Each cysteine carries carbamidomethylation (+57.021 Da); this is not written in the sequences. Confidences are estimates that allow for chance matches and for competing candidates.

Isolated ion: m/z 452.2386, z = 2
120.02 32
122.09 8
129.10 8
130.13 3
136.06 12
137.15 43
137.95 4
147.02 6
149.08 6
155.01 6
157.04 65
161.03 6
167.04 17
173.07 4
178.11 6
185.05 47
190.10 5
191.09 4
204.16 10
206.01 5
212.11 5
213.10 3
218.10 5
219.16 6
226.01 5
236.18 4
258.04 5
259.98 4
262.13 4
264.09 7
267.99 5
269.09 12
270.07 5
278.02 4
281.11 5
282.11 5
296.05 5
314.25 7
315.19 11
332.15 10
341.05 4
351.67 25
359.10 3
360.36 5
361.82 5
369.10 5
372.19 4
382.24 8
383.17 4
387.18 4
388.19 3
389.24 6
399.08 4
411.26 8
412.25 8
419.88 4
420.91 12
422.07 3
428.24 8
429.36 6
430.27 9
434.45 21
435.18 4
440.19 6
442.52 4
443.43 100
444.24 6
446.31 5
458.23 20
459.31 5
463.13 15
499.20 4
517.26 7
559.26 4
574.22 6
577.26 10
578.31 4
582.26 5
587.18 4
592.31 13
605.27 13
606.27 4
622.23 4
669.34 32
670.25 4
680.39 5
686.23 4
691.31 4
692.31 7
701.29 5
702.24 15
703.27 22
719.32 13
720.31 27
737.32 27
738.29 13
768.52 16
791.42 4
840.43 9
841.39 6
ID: R[+10.0083]GYAFNR[+10.0083]
Estimated confidence: confident, 99%
Modifications: a heavy SILAC label on R1 and a heavy SILAC label on R7
Chemical formula: C27[13C]12H58N6[15N]8O10
Theoretical neutral mass: 902.4626 Da
Precursor error: +0.1 ppm
Explained intensity: 39%
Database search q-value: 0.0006
Protein: Actin-related protein 2 (ARP2, P32381)
Taxon: Saccharomyces cerevisiae
Observed mass: 902.463 Da
Annotated peaks:
imm(F) 120.02
imm(Y) 136.06
y1-H2O 167.04
y1 185.05
b2-H2O 206.01
y2-H2O 281.11
b3 387.18
y3-H2O 428.24
b4-H2O 440.19
prec-H2O++ 443.43
b4 458.23
b4 iso1 459.31
y4 517.26
a5 577.26
b5 605.27
b5 iso1 606.27
y5 680.39
b6-H2O 701.29
b6-NH3 702.24
b6 719.32
y6-NH3 720.31
y6 737.32
y6 iso1 738.29

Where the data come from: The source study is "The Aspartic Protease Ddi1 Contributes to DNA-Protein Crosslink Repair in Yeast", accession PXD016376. Species sampled: Saccharomyces cerevisiae. Sample conditions: material: chromatin fraction. For digestion, trypsin was used. For these measurements the instrument was Orbitrap Fusion and fragmentation was done by HCD. MS2 resolution: low (0.5 m/z tolerance).